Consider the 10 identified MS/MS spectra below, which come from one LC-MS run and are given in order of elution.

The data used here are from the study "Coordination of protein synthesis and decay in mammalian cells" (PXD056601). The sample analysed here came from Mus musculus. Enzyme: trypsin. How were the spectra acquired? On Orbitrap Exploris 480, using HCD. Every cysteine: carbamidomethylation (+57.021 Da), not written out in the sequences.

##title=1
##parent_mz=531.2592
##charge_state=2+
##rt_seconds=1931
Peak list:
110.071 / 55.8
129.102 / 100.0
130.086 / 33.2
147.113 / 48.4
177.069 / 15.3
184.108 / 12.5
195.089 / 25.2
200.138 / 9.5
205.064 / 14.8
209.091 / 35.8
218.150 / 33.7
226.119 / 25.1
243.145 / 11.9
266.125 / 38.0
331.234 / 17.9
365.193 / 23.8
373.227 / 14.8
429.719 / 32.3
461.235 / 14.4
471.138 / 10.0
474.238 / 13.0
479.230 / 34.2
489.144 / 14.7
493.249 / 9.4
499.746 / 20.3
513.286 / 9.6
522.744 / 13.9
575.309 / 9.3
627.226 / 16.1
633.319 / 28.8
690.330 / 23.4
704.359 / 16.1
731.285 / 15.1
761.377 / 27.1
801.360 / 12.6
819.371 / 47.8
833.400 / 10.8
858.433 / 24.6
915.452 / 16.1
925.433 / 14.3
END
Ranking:
1) NKEDEDIAK (confidence 0.99)
Identified fragments:
y1-H2O	129.102
y1	147.113
y7	819.371
y2	218.150
y1-NH3	130.086
b2-NH3	226.119
y6	690.330
y3	331.234
b6	731.285
int(EDED)	489.144
p-NH3(2+)	522.744
y8(2+)	474.238
y7-H2O	801.360
b2	243.145
y2-H2O	200.138
y5	575.309

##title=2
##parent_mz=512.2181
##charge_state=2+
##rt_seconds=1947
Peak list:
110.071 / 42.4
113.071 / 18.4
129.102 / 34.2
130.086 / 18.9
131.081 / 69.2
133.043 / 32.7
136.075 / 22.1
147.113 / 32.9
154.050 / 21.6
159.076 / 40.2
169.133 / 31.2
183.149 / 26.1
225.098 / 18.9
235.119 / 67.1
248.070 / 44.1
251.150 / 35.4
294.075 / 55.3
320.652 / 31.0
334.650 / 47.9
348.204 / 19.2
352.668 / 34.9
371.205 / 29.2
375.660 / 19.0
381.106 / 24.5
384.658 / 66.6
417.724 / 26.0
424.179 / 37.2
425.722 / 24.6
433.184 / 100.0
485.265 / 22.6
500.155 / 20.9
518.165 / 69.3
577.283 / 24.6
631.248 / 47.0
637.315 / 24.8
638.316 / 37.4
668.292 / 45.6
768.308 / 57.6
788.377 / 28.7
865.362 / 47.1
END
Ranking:
1) ASPHLHSCD (confidence 0.99)
Identified fragments:
y7(2+)	433.184
y4	518.165
a2	131.081
int(PH)	235.119
y6(2+)	384.658
y6	768.308
y2	294.075
y7	865.362
y5	631.248
int(SC)	248.070
Imm-H	110.071
b2	159.076
y7-H2O(2+)	424.179
int(HL)	251.150
Imm-C(cam)	133.043
y3	381.106
int(PHLH)	485.265
y4-H2O	500.155
int(PHL)	348.204
int(HS)	225.098

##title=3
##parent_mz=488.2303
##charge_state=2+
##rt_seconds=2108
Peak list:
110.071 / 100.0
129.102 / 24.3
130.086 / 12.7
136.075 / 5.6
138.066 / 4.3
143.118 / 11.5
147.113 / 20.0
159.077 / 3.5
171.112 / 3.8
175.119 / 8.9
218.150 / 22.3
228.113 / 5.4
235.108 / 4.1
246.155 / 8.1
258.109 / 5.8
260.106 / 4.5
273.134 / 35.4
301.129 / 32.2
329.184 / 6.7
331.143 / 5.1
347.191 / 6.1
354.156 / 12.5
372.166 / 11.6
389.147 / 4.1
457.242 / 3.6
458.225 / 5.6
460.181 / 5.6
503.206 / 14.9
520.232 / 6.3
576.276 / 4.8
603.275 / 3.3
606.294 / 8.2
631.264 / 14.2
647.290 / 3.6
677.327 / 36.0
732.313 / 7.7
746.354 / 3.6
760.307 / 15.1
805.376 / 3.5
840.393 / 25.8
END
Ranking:
1) ASAVECGGPK (confidence 0.90)
Identified fragments:
y1-H2O	129.102
y1	147.113
y1-NH3	130.086
b4	329.184
b5	458.225
y6	647.290
y7	746.354
b2	159.077

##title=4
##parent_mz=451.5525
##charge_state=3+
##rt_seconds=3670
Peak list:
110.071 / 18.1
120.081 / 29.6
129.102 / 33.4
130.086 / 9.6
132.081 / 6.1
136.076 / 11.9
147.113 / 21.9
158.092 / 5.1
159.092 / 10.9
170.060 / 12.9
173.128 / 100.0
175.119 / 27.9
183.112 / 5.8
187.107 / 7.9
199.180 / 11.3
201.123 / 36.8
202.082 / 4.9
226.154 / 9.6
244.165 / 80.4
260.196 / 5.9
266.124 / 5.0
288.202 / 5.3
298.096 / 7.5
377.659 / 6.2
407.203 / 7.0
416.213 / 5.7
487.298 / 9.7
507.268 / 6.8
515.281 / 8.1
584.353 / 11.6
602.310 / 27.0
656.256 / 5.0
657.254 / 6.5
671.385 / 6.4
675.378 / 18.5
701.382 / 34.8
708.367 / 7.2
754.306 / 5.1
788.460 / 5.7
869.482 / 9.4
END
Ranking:
1) WCHPTSPNVVR (confidence 0.90)
Identified fragments:
y1	175.119
Imm-H	110.071
y5	584.353
Imm-W	159.092
y4	487.298
y8	869.482
y6	671.385
y1-NH3	158.092

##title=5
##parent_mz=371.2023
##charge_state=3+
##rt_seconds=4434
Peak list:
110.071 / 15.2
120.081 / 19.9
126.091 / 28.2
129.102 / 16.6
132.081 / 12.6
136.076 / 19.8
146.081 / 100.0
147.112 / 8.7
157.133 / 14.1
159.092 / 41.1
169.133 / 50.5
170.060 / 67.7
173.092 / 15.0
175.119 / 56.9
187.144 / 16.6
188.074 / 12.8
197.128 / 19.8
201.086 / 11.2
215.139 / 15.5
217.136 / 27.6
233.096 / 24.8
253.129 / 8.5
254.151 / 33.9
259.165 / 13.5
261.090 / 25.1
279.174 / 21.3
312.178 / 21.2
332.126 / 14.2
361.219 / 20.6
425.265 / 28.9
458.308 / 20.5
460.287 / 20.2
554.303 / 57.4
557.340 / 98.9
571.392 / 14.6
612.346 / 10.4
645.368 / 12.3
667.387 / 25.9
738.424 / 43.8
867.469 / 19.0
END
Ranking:
1) IMEAIELHR (confidence 0.99)
Identified fragments:
y4	554.303
y1	175.119
y6	738.424
y3	425.265
a2	217.136
y5	667.387
y2	312.178
y7	867.469
Imm-H	110.071
int(MEA)	332.126

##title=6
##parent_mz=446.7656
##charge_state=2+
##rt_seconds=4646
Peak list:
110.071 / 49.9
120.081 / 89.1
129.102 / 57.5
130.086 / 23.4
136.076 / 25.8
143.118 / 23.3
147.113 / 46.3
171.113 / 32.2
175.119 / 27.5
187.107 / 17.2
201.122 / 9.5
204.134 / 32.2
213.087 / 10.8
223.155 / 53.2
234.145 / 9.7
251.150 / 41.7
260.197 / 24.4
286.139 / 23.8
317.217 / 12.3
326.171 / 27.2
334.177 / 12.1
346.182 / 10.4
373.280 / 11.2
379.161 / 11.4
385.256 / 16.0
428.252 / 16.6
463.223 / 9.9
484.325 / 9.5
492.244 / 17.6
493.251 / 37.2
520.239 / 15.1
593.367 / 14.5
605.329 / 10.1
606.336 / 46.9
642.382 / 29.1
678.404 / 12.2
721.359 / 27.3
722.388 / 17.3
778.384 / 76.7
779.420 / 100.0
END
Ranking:
1) HLPDLLGK (confidence 0.99)
Identified fragments:
y1-H2O	129.102
a2	223.155
Imm-H	110.071
y1	147.113
b2	251.150
y2	204.134
y6	642.382
int(LPD)	326.171
y1-NH3	130.086
y2-NH3	187.107
y3	317.217

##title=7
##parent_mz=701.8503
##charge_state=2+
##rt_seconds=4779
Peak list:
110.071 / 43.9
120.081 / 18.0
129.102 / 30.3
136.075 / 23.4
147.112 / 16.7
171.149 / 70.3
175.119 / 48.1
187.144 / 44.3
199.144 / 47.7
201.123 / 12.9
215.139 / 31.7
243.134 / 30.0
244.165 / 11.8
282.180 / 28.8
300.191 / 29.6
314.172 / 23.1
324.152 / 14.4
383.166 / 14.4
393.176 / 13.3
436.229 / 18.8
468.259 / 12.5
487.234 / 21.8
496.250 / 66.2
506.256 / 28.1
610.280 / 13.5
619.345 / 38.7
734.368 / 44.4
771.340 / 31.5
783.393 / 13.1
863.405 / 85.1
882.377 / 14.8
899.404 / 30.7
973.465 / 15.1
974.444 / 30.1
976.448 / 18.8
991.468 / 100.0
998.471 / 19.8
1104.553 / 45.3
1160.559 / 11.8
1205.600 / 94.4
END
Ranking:
1) LEALLDECTNPK (confidence 0.90)
Identified fragments:
a2	215.139
y1-H2O	129.102
b2	243.134
b3	314.172
y8	976.448
y1	147.112
y2	244.165
y10	1160.559

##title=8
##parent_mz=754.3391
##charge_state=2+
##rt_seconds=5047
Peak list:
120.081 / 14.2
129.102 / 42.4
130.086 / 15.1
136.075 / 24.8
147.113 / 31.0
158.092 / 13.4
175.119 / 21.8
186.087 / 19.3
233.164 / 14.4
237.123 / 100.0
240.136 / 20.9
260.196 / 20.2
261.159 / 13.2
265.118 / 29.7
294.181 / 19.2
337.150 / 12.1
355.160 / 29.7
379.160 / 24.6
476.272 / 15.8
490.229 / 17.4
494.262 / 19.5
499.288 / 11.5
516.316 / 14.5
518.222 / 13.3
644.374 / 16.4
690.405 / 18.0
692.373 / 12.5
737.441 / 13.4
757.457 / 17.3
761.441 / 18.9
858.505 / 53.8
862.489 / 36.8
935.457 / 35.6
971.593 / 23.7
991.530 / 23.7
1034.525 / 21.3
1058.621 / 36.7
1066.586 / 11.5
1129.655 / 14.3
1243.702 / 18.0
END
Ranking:
1) DGDGEVNEQEFLR (confidence 0.90)
Identified fragments:
y7	935.457
y1	175.119
y8	1034.525
Imm-F	120.081
y1-NH3	158.092
y5	692.373
Apparently also in the isolation window: TYNASITLQQQLK [z=2] - y1 147.113, y2 260.196, b2 265.118, b3 379.160, y4 516.316, y5 644.374, y6 757.457, y7 858.505, y8 971.593, y9 1058.621, y10 1129.655, y11 1243.702

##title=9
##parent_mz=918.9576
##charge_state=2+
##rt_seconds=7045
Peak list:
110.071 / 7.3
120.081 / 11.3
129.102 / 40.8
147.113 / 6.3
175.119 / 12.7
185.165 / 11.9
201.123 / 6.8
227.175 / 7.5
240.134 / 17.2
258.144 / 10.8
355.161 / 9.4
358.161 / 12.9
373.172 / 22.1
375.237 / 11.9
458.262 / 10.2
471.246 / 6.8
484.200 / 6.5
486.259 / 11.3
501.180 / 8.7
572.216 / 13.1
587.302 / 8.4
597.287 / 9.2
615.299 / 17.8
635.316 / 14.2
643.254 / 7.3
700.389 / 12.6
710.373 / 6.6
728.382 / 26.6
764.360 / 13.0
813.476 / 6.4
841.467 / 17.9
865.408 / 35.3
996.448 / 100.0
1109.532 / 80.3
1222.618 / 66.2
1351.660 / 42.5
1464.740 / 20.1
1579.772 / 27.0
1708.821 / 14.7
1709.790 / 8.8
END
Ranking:
1) KEDLELIMTEMEISR (confidence 0.99)
Identified fragments:
y8	996.448
y9	1109.532
y10	1222.618
y11	1351.660
y7	865.408
y13	1579.772
b6	728.382
b3	373.172
y12	1464.740
b7	841.467
b5	615.299
b2-H2O	240.134
y14	1708.821
y5	635.316
y6	764.360
int(EDL)	358.161
y1	175.119
a6	700.389
y3	375.237
b4	486.259
b2	258.144
a4	458.262
b3-H2O	355.161
b5-H2O	597.287
a5	587.302
int(LI)	227.175
int(IS)	201.123
int(DLEL)	471.246
b6-H2O	710.373
a7	813.476

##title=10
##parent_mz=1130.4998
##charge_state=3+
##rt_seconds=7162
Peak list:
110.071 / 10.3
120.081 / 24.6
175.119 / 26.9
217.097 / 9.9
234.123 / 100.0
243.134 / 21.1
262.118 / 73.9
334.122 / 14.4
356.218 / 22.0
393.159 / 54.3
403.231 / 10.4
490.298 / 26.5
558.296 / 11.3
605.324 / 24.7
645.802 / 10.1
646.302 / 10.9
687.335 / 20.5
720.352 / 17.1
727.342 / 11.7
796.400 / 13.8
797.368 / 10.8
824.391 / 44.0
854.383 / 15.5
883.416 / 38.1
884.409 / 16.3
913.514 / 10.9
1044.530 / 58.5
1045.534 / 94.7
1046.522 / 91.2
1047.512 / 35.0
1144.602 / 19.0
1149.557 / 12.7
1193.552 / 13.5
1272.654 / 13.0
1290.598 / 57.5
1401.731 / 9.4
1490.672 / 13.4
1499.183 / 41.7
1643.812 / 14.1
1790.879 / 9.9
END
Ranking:
1) NFMPPSYIEHPLDSNENNPFYYDDTTLR (confidence 0.90)
Identified fragments:
a2	234.123
b2	262.118
y10	1290.598
b3	393.159
y25(2+)	1499.183
y7	883.416
y1	175.119
y4	490.298
y5	605.324
Imm-F	120.081
int(IE)	243.134
int(PPSYIE)	687.335
y6	720.352
y9	1193.552
y25-NH3(2+)	1490.672
int(PSYIEH)	727.342
int(PPSYI)	558.296
y10(2+) 13C	646.302
Imm-H	110.071
y10(2+)	645.802